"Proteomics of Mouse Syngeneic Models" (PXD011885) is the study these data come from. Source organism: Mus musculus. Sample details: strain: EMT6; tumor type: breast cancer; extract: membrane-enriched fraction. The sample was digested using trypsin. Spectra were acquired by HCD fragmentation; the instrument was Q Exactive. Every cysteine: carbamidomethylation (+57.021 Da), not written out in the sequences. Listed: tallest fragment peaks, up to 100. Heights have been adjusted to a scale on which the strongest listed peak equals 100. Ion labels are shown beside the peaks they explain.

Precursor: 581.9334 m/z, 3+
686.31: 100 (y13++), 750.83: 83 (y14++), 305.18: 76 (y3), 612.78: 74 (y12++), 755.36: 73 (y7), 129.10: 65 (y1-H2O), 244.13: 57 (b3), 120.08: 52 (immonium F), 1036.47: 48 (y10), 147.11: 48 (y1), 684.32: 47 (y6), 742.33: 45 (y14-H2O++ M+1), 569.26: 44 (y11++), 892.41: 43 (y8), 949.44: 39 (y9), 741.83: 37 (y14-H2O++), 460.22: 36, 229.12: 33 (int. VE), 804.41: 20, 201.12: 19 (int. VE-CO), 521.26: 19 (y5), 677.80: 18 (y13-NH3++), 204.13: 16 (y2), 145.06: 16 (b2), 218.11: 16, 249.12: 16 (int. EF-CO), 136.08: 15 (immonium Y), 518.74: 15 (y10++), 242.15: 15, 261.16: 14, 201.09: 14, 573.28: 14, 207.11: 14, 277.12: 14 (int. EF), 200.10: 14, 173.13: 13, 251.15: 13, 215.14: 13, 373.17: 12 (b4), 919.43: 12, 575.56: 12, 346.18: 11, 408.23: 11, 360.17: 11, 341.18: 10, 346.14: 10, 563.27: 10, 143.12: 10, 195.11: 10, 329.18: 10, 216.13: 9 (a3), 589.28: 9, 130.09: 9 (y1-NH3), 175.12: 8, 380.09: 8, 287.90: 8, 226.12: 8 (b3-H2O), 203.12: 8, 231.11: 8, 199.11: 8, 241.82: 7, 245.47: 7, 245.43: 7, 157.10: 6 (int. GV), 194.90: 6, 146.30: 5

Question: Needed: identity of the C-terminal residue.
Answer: Lysine (K).

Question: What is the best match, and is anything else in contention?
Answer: SGVEFSTSGHAYTDTGK
Estimated confidence: high

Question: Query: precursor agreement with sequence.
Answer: m/z calculated: 581.9322. Resulting error: +2.1 ppm.

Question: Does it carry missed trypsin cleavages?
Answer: Zero missed sites.

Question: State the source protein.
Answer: Non-selective voltage-gated ion channel VDAC3 (Vdac3, Q60931), residues 37 to 53.

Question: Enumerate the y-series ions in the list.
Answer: y1, y2, y3, y5, y6, y7, y8, y9, y10, y11, y12, y13 and y14.